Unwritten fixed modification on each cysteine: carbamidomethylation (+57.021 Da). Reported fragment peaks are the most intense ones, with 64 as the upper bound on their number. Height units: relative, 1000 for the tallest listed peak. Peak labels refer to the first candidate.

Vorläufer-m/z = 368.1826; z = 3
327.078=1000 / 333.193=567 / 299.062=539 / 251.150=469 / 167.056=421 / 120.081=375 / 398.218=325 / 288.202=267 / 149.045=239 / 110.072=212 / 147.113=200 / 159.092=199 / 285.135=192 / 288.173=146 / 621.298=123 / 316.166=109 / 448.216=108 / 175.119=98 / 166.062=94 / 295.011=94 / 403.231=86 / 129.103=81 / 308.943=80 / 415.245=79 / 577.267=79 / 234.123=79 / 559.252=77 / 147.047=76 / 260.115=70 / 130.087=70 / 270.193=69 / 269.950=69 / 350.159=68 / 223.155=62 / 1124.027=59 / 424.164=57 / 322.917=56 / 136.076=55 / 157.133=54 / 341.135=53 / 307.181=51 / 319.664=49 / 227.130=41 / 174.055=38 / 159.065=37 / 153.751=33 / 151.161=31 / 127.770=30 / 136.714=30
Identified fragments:
mz,ion
333.193,y2
251.150,b2
120.081,F immonium
398.218,b3
110.072,H immonium
147.113,y1
159.092,W immonium
316.166,y2-NH3
448.216,y3
129.103,y1-H2O
577.267,y4
559.252,y4-H2O
130.087,y1-NH3
223.155,a2
Proposed sequence: IHFQEDWK (99%)
Modified residues: none; Formula: C52H71N13O14; Protein: Phospholipase B1, membrane-associated (PLB1, Q6P1J6); Protein's organism: Homo sapiens; Observed mass: 1101.526 Da; Order not shown by the fragments: I1-H2

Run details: The sample was prepared from Homo sapiens. Peptides were generated by digestion with trypsin. The method of fragmentation was HCD.